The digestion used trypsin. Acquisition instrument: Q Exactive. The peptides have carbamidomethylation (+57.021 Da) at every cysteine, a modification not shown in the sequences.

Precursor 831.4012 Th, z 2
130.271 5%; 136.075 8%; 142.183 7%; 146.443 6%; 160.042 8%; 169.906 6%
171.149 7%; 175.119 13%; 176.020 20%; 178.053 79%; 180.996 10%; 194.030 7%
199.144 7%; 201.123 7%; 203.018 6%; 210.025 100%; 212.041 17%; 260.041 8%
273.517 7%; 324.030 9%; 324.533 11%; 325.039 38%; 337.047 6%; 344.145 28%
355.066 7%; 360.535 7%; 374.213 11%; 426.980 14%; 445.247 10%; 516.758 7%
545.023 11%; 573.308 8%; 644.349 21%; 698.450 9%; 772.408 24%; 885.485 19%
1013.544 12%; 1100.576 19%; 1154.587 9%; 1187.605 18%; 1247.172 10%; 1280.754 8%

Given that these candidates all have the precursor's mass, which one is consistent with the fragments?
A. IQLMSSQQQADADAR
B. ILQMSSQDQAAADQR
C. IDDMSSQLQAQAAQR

Answer: C
Ion matches (b and y): 2 for A, 2 for B and 11 for C.

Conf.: secure, 99%
Peak assignments:
y1+ 175.119
a2+ 201.123
b3+ 344.145
y3+ 374.213
y4+ 445.247
y5+ 573.308
y6+ 644.349
y7+ 772.408
y8+ 885.485
y9+ 1013.544
y10+ 1100.576
y11+ 1187.605